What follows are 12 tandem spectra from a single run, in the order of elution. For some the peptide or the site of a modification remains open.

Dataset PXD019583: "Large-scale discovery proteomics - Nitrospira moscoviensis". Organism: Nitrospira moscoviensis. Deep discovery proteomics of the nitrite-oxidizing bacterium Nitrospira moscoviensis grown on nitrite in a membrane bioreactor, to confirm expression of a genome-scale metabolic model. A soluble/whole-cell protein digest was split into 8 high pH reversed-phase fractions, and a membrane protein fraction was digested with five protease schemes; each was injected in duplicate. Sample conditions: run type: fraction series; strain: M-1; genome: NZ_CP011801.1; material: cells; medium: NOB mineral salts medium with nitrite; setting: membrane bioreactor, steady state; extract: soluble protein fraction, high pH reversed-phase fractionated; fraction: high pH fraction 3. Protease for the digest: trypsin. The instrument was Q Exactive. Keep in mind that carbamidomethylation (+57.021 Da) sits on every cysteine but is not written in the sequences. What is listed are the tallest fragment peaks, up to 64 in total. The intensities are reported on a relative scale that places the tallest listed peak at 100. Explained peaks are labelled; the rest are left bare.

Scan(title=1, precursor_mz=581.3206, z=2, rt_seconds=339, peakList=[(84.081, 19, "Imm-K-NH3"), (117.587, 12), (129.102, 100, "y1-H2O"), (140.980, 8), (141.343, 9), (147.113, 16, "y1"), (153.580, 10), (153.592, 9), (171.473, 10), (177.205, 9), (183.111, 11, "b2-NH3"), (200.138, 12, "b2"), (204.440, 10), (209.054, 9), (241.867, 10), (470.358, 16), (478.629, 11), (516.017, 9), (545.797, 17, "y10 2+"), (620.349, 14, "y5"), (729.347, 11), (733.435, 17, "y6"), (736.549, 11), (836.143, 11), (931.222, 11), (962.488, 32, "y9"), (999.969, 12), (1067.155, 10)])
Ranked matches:
#1 AKGGDLGPYRK (confidence 99%)
Molecular formula: C51H84N16O15
Mass error: -3.1 ppm
Intensity explained: 55%
Protein's organism: Nitrospira moscoviensis

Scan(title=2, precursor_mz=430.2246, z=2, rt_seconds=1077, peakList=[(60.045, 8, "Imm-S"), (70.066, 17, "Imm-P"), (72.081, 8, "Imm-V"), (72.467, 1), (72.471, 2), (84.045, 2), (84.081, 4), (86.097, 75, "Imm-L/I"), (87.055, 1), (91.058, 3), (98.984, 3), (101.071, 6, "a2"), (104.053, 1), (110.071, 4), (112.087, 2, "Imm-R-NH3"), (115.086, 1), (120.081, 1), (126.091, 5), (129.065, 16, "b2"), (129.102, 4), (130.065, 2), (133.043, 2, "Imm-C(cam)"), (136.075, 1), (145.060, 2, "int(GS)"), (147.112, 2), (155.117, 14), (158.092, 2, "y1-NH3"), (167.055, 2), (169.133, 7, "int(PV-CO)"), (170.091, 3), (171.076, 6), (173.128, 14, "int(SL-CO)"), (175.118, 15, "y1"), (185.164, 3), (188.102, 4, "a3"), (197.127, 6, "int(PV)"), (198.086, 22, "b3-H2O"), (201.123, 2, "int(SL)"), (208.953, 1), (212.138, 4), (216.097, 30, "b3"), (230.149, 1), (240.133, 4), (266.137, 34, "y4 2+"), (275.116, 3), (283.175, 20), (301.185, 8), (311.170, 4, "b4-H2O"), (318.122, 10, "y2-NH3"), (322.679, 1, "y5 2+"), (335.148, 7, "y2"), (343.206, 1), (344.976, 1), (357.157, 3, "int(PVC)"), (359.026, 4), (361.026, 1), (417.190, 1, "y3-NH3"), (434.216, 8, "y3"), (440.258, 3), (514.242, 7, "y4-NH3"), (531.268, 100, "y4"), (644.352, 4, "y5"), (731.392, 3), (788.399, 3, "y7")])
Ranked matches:
#1 AGSLPVCR (confidence 99%)
Molecular formula: C35H62N12O11S
Mass error: -4.1 ppm
Intensity explained: 78%
Protein's organism: Nitrospira moscoviensis

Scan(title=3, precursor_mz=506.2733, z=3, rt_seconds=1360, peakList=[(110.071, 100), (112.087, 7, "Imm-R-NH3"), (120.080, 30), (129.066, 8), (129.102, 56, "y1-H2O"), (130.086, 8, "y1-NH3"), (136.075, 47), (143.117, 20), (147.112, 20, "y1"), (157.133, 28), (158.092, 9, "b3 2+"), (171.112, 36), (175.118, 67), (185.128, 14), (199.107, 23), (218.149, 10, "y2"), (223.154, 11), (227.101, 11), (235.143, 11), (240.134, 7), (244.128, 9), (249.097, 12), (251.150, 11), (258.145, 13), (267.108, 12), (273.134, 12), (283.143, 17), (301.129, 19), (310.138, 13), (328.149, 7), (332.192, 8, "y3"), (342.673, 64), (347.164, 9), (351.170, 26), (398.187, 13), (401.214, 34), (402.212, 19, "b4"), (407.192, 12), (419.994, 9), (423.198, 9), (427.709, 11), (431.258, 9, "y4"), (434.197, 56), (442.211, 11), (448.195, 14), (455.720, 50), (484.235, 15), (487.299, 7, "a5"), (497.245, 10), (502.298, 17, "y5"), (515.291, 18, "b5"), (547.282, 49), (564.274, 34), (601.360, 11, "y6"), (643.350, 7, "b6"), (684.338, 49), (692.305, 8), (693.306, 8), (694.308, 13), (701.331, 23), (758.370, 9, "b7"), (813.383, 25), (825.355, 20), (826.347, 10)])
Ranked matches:
#1 RASSLQDSAVAVNAK (confidence 90%)
Molecular formula: C62H109N21O23
Mass error: -1.6 ppm
Intensity explained: 16%
Protein's organism: Nitrospira moscoviensis

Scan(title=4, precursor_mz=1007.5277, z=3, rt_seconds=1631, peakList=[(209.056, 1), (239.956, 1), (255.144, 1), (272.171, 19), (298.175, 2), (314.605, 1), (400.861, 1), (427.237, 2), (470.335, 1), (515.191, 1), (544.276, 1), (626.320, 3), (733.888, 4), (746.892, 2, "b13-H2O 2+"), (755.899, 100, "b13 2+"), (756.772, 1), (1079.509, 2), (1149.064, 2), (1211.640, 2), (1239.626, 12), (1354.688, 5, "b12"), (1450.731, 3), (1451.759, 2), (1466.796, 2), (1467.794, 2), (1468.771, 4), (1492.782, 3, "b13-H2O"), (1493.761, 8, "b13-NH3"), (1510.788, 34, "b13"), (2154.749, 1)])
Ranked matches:
#1 VLEDTVLKPEETRVETFTFPTPKDTK (confidence 60%)

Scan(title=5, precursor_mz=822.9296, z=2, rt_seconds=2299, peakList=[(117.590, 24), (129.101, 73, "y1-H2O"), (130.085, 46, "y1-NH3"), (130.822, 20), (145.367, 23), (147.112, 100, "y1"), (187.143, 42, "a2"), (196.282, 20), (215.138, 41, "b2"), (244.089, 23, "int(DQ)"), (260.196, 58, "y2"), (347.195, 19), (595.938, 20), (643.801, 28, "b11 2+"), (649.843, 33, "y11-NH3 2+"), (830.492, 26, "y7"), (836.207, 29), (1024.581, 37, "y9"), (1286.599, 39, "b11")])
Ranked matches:
#1 LTDQYGHKIDDVIK (confidence 90%)
Molecular formula: C73H117N19O24
Mass error: -4.4 ppm
Intensity explained: 78%
Protein's organism: Nitrospira moscoviensis

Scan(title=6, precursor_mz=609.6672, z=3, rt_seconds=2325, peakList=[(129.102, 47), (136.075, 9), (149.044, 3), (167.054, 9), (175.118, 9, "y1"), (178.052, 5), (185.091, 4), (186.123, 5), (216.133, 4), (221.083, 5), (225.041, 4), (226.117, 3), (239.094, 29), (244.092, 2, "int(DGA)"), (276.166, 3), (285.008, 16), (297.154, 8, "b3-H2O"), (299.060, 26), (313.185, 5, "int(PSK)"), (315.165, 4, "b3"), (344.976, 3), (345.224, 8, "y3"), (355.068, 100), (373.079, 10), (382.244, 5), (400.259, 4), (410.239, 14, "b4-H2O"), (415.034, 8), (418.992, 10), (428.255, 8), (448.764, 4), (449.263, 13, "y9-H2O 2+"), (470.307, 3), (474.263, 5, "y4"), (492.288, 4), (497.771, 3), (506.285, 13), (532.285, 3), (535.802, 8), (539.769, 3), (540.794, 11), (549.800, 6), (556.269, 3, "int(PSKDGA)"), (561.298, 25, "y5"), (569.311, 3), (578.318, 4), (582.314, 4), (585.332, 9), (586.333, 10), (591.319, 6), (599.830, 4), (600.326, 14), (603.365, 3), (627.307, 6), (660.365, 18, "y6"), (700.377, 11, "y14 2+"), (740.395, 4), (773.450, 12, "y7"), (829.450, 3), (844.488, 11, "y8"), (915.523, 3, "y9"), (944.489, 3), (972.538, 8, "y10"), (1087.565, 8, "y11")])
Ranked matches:
#1 EGKIPSKDGAALVSEGIR (confidence 99%)
Molecular formula: C78H135N23O27
Mass error: -5.5 ppm
Intensity explained: 27%
Protein's organism: Nitrospira moscoviensis

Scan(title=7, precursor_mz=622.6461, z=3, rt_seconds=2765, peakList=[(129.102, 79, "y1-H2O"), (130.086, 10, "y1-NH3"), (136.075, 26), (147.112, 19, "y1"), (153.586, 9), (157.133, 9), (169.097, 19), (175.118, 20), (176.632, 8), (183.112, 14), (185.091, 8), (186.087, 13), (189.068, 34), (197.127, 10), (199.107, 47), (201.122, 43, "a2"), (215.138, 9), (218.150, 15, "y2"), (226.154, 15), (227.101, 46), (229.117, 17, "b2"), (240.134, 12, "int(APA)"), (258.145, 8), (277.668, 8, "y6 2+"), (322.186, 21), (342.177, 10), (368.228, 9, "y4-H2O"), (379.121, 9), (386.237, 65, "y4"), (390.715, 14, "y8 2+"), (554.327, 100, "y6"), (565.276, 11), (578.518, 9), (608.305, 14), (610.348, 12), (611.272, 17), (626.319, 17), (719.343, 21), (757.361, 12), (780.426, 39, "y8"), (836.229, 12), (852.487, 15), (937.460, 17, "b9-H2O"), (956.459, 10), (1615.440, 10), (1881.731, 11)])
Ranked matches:
#1 DLTPKDTPSMPEPAPAAK (confidence 90%)
Molecular formula: C81H132N20O28S
Mass error: -4.1 ppm
Intensity explained: 47%
Protein's organism: Nitrospira moscoviensis

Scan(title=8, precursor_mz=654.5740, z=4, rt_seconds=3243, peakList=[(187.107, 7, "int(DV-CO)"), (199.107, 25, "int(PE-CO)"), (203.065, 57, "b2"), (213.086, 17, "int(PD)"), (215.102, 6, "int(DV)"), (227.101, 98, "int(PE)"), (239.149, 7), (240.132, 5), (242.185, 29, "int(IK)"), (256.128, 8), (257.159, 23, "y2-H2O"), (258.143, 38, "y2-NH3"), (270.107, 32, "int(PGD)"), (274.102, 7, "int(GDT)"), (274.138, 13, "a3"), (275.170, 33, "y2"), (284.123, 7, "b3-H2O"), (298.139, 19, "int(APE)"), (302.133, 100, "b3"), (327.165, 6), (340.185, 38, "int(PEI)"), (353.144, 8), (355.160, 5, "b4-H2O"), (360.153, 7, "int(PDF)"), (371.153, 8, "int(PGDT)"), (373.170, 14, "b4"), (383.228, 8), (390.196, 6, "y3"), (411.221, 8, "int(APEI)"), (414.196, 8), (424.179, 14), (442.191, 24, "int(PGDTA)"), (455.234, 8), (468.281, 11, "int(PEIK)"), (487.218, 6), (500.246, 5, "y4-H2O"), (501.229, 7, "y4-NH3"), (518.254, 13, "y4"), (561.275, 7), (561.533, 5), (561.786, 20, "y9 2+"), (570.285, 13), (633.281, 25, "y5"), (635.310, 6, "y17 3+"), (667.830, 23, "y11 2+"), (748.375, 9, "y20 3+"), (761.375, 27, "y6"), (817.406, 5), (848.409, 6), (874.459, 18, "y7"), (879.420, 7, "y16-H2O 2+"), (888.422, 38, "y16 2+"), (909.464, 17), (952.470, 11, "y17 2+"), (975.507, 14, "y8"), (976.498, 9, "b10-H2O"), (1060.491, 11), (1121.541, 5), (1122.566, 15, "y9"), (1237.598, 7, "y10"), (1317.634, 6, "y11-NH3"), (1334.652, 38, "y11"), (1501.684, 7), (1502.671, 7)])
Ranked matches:
#1 SDVAPEIKPGDTAPDFTLKDQDQK (confidence 99%)
Molecular formula: C113H179N29O42
Mass error: -3.6 ppm
Intensity explained: 85%
Protein's organism: Nitrospira moscoviensis

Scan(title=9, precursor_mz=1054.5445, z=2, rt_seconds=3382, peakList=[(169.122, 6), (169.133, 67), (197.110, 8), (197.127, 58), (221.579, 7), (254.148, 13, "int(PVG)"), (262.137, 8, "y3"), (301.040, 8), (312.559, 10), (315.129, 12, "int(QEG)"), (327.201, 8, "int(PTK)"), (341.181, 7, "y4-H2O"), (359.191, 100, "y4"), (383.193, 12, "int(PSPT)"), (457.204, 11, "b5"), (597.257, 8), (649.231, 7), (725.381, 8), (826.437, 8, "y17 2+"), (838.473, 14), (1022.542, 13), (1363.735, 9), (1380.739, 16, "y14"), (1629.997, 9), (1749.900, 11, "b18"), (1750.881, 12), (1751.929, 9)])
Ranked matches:
#1 AAQEGISAPSPTKVDTPVPVGS (confidence 60%)

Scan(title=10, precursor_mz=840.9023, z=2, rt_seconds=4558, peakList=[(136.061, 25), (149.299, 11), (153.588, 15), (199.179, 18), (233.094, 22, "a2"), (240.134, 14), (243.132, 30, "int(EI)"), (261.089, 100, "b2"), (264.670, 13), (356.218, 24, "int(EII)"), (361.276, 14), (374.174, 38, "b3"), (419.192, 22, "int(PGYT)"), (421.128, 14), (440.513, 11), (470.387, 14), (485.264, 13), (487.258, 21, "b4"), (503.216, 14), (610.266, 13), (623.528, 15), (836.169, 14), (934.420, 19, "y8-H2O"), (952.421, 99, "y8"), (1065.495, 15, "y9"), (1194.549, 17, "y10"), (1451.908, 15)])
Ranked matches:
#1 MEIIEIPGYTEEEK (confidence 90%)
Molecular formula: C74H117N15O27S
Mass error: -3.8 ppm
Intensity explained: 64%
Protein's organism: Nitrospira moscoviensis

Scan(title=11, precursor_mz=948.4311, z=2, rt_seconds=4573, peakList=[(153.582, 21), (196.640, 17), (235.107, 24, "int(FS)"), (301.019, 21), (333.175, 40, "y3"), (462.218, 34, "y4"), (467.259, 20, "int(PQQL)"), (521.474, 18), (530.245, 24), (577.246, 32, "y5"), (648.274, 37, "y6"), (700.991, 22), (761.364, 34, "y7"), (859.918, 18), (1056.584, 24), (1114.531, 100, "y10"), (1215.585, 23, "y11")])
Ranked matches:
#1 LDFSSMTPQQLADEGEK (confidence 90%)
Molecular formula: C80H126N20O31S
Mass error: -7.5 ppm
Intensity explained: 68%
Protein's organism: Nitrospira moscoviensis

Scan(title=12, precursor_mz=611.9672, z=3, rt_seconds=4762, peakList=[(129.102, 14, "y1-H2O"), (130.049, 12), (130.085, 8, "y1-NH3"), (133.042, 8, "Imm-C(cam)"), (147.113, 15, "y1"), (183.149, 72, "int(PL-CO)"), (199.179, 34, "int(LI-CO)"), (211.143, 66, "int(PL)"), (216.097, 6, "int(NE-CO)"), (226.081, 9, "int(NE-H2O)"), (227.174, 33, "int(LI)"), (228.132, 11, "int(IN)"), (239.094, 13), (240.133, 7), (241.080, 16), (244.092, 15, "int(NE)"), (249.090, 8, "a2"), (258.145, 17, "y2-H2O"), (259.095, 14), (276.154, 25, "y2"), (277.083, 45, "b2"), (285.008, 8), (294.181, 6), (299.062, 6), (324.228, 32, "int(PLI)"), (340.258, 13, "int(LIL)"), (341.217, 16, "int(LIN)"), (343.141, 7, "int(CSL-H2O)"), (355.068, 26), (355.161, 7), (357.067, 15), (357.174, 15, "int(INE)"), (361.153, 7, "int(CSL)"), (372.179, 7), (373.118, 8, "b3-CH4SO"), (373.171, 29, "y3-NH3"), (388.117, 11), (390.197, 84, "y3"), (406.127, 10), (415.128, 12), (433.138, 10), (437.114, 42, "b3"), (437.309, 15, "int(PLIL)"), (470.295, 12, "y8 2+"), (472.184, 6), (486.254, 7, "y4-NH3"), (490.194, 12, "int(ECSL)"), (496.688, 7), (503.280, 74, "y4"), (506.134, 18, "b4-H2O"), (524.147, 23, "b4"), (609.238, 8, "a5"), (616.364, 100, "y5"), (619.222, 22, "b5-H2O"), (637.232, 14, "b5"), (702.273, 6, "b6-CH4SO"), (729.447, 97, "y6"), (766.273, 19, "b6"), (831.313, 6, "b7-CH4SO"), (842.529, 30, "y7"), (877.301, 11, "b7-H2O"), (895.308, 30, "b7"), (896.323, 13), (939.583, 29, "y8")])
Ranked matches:
#1 M[Oxidation]ECSLEEPLILINEK (confidence 99%)
Molecular formula: C78H132N18O28S2
Mass error: -5.6 ppm
Intensity explained: 85%
Protein's organism: Nitrospira moscoviensis